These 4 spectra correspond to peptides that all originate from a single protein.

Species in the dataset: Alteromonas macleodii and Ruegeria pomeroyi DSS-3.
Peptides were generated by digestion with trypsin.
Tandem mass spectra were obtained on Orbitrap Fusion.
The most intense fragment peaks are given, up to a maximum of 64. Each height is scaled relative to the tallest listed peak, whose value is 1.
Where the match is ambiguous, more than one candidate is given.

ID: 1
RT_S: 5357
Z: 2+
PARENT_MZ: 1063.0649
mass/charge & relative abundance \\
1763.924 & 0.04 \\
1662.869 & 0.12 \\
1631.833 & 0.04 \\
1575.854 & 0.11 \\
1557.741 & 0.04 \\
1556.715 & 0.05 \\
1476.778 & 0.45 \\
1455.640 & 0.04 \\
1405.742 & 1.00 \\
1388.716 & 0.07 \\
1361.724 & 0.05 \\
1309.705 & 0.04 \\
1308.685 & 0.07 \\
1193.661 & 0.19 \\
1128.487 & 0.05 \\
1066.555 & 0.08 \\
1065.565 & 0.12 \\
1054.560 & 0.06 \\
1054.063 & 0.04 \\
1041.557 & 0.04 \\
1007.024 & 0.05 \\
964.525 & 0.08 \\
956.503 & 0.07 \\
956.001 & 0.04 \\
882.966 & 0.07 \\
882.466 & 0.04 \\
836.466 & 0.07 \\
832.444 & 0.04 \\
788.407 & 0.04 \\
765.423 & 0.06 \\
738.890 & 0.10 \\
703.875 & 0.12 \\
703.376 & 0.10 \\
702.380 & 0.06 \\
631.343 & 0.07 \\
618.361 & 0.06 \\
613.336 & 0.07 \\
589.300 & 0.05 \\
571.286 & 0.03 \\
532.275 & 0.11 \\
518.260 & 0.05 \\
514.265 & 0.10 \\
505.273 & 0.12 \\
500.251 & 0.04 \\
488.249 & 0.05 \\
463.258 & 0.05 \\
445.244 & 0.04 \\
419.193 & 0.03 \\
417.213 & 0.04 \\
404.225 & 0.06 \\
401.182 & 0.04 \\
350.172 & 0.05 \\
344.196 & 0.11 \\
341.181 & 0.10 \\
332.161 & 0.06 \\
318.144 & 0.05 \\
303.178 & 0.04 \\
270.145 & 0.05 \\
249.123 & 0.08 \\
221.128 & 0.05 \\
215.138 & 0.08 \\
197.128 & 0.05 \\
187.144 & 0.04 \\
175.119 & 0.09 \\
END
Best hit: LTFTSVAPDKTQAFITTQR
Estimated probability: 99%
Annotated peaks: 175.119 y1 | 187.144 a2 | 197.128 b2-H2O | 215.138 b2 | 221.128 int(TF-CO) | 249.123 int(TF) | 303.178 y2 | 332.161 int(TFT-H2O) | 341.181 int(PDK) | 344.196 b3-H2O | 350.172 int(TFT) | 404.225 y3 | 445.244 b4-H2O | 463.258 b4 | 488.249 y4-NH3 | 505.273 y4 | 532.275 b5-H2O | 618.361 y5 | 631.343 b6-H2O | 702.380 b7-H2O | 703.376 y12++ | 703.875 y12++ M+1 | 738.890 y13++ | 765.423 y6 | 836.466 y7 | 882.466 y16++ | 882.966 y16++ M+1 | 956.001 y17++ | 956.503 y17++ M+1 | 964.525 y8 | 1054.063 precursor-H2O++ | 1054.560 precursor-NH3++ | 1065.565 y9 | 1193.661 y10 | 1308.685 y11 | 1388.716 y12-NH3 | 1405.742 y12 | 1476.778 y13 | 1575.854 y14 | 1662.869 y15 | 1763.924 y16

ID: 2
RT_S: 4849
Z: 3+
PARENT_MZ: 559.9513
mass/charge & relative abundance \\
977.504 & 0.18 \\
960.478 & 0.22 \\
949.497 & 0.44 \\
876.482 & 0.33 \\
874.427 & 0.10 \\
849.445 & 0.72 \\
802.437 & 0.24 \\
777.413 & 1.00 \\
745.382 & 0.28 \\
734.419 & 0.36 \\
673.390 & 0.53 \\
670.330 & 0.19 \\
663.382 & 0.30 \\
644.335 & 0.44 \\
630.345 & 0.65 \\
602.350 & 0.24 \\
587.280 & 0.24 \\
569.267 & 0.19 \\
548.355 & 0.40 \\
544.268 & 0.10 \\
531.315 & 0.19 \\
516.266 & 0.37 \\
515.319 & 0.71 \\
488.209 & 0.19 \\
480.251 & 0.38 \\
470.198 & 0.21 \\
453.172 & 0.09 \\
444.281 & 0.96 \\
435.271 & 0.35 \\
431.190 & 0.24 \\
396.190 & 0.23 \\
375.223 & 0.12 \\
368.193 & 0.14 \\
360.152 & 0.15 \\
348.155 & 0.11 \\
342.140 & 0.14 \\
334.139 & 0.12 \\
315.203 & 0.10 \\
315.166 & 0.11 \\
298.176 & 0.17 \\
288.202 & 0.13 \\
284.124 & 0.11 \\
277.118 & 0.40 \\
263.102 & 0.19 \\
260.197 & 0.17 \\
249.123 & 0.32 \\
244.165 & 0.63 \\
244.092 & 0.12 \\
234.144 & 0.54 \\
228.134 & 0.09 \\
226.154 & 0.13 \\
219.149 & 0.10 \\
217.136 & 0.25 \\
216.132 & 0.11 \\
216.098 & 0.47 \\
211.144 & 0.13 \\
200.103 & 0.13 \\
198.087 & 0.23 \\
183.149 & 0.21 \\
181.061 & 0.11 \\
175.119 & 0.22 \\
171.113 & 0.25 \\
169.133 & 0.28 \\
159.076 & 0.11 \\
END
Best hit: SGSQAGVSQVFDAPISK
Estimated probability: 99%
Annotated peaks: 216.132 y2-H2O | 228.134 int(AGV) | 234.144 y2 | 284.124 int(DAP) | 298.176 int(PIS) | 315.166 int(VSQ) | 334.139 int(FDA) | 342.140 b4-H2O | 360.152 b4 | 431.190 b5 | 444.281 y4 | 470.198 b6-H2O | 488.209 b6 | 515.319 y5 | 569.267 b7-H2O | 587.280 b7 | 630.345 y6 | 777.413 y7 | 876.482 y8
Another precursor seems to contribute: AAQDADIFLR (2+), giving 175.119 y1 | 288.202 y2 | 435.271 y3 | 548.355 y4 | 663.382 y5 | 734.419 y6 | 849.445 y7 | 977.504 y8

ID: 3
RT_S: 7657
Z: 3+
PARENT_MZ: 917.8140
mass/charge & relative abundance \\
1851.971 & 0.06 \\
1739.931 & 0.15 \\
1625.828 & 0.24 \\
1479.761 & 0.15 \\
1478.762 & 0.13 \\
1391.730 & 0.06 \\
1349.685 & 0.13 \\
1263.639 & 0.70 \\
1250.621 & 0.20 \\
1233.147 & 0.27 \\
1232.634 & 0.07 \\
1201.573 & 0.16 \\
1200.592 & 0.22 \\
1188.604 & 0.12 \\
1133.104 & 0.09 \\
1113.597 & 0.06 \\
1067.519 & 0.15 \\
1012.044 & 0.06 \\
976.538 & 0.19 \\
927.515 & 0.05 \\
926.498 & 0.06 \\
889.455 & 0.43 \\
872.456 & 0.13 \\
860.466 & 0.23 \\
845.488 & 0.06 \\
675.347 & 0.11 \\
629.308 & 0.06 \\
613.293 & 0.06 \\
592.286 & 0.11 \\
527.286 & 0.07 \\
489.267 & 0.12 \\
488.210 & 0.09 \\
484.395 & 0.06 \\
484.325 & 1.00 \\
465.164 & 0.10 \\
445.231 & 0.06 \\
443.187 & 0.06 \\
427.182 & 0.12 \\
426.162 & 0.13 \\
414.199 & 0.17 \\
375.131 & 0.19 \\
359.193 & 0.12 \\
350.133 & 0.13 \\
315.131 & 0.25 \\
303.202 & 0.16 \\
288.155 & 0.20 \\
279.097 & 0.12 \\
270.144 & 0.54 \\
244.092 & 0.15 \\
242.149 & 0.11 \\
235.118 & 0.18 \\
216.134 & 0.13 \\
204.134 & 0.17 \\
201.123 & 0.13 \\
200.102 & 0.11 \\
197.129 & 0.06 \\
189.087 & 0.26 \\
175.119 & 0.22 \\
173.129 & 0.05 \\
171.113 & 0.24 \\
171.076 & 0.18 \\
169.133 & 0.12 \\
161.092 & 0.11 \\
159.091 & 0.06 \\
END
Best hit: STVAQNEAVIIFSKPVSAFSWGEVGK
Estimated probability: 99%
Annotated peaks: 159.091 W immonium | 161.092 a2 | 171.076 b2-H2O | 189.087 b2 | 204.134 y2 | 270.144 b3-H2O | 288.155 b3 | 303.202 y3 | 315.131 int(NEA) | 359.193 b4 | 414.199 int(NEAV) | 443.187 int(AQNE) | 489.267 y5 | 675.347 y6 | 926.498 y17++ | 1067.519 y10 | 1133.104 y21++ | 1188.604 y22-NH3++ | 1232.634 y23++ | 1263.639 y12 | 1391.730 y13 | 1478.762 y14 | 1479.761 y14 M+1 | 1625.828 y15

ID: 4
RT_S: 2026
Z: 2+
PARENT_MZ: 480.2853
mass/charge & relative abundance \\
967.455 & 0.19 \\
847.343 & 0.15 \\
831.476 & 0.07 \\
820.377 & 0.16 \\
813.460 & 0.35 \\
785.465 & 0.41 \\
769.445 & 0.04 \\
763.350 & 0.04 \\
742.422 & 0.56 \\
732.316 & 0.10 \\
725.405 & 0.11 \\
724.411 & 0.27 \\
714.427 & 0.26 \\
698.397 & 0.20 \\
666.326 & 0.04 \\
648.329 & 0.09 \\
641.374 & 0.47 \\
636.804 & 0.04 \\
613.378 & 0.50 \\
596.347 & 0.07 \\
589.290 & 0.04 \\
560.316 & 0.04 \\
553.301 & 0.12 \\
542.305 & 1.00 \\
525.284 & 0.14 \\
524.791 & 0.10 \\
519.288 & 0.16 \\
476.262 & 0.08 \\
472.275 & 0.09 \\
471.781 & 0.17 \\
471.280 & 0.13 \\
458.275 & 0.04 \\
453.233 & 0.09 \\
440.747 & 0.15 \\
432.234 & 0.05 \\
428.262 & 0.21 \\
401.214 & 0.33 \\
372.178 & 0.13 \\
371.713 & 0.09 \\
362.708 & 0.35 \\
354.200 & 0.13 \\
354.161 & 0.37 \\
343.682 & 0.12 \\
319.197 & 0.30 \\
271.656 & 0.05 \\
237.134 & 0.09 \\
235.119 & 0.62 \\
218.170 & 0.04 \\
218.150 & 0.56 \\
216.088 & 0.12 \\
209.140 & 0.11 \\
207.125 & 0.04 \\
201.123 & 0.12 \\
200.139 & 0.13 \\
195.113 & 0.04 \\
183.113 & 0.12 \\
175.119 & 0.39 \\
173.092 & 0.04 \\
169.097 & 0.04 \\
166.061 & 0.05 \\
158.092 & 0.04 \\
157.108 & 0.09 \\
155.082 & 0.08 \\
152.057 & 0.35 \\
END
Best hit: RGTLNVTAK
Estimated probability: 99%
Annotated peaks: 155.082 int(TA-H2O) | 173.092 int(TA) | 200.139 y2-H2O | 201.123 y2-NH3 | 218.150 y2 | 271.656 b5++ | 319.197 y3 | 362.708 b7-H2O++ | 371.713 b7++ | 428.262 b4 | 471.280 precursor-H2O++ | 525.284 b5-NH3 | 542.305 b5 | 613.378 a6 | 641.374 b6 | 714.427 a7 | 724.411 b7-H2O | 742.422 b7 | 785.465 a8 | 813.460 b8
Another precursor seems to contribute: HPHVFGDETRDK (3+), giving 235.119 b2 | 372.178 b3 | 519.288 y4 | 648.329 y5 | 820.377 y7 | 967.455 y8

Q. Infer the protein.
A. Lipoprotein (SPO2973a, V5V0K9, Ruegeria pomeroyi).

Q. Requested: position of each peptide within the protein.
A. SGSQAGVSQVFDAPISK (36-52), STVAQNEAVIIFSKPVSAFSWGEVGK (71-96), LTFTSVAPDKTQAFITTQR (97-115), RGTLNVTAK (116-124).

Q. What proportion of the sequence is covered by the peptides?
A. Coverage: 71 of 144 residues, 49%.